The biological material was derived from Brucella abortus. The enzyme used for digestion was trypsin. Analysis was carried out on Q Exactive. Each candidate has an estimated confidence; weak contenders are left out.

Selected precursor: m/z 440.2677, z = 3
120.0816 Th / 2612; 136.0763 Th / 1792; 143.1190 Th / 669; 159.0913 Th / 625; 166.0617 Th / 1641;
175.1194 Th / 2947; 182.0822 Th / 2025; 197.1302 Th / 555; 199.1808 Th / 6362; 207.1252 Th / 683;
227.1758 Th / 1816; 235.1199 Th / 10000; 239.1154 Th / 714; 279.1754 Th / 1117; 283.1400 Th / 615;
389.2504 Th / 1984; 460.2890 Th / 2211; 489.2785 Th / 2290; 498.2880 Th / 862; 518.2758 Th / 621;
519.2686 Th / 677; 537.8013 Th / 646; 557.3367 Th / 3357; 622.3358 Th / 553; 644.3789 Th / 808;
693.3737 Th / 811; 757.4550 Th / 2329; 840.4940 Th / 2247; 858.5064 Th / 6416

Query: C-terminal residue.
The residue is arginine (R).

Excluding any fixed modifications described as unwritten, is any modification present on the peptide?
Negative.

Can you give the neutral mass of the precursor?
1317.781 Da, where the mass equals 3 times (m/z − 1.00728).

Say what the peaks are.
175.1194 (y1), 199.1808 (a2), 207.1252 (internal-PH-CO), 227.1758 (b2), 235.1199 (internal-PH), 239.1154 (internal-HT), 279.1754 (y5++), 389.2504 (y3), 460.2890 (y4), 489.2785 (y9-H2O++), 498.2880 (y9++), 537.8013 (y10-H2O++), 557.3367 (y5), 644.3789 (y6), 757.4550 (y7), 840.4940 (y8-H2O), 858.5064 (y8)

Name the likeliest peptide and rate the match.
LLPHTLSPATIR
Conf.: 99%

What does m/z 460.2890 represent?
The identity of the m/z 460.2890 peak is y4: the last 4 residues (ATIR), charge 1+.